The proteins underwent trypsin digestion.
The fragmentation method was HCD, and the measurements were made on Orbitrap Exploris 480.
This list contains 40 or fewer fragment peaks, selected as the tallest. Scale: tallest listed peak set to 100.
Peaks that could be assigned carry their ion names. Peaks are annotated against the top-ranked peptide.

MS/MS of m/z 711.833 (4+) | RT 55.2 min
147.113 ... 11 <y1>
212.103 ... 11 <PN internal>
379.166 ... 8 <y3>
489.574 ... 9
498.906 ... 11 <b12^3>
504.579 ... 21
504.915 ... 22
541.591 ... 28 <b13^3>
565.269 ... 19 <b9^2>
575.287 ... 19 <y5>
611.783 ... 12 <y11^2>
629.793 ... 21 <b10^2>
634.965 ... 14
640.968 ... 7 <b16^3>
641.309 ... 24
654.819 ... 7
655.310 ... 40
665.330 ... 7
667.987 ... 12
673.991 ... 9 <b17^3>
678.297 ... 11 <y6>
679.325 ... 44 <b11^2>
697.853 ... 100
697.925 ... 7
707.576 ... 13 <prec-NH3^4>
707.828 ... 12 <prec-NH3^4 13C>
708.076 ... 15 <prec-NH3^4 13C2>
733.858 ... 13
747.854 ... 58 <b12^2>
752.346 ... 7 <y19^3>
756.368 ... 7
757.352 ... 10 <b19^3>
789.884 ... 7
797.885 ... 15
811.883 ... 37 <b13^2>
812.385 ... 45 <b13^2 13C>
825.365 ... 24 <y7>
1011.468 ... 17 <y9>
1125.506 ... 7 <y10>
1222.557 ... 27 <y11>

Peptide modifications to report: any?
None.

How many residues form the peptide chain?
Number of residues: 24.

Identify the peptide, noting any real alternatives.
RAAYQRHMDEVHQPNSVFCPVCEK [0.99]